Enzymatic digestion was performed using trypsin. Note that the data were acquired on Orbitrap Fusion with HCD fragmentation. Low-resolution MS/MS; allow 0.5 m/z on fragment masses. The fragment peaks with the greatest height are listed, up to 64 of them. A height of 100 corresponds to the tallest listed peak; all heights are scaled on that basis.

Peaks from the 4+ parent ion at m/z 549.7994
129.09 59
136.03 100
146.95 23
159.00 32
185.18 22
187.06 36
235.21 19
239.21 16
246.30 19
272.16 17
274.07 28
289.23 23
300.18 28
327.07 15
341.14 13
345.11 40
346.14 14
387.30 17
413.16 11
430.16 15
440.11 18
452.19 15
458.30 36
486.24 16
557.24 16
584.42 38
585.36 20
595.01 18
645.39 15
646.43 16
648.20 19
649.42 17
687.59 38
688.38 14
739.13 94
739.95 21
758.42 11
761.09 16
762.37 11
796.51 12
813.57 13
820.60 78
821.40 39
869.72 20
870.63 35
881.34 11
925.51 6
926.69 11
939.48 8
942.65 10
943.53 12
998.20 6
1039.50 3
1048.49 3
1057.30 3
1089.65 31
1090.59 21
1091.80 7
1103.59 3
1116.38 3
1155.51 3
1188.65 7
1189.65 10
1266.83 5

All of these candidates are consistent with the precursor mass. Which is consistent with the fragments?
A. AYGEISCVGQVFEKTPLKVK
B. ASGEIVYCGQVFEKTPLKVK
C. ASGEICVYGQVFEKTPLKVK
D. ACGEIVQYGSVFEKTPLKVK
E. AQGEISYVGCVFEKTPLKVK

(B)
Matched b and y ions per candidate: 12 for A, 18 for B, 15 for C, 9 for D and 10 for E.

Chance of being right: 0.99
Peak identities:
  146.95 y1
  246.30 y2
  584.42 y5
  813.57 y7
  942.65 y8
  1089.65 y9
  1188.65 y10
  595.01 y10 2+
  687.59 y12 2+
  739.13 y13 2+
  820.60 y14 2+
  926.69 y16 2+
  159.00 b2
  345.11 b4
  458.30 b5
  557.24 b6
  129.09 y1-H2O
  796.51 y7-NH3
  925.51 y8-NH3
  327.07 b4-H2O
  430.16 a5
  136.03 immonium Y
  1090.59 y9 M+1